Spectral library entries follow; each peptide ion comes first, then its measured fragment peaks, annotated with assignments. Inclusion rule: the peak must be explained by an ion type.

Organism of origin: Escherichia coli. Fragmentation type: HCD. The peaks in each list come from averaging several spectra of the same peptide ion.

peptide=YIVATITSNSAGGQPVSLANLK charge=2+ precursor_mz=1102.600
260.197	16	y2+
374.240	18	y3+
445.278	35	y4+
645.393	53	y6+
841.515	100	y8+
1026.605	18	y10+
1083.611	43	y11+
1154.650	26	y12+
1155.639	13	y12+ isotope
1241.684	21	y13+
1442.752	14	y15+
1543.817	26	y16+
Reliability: 99%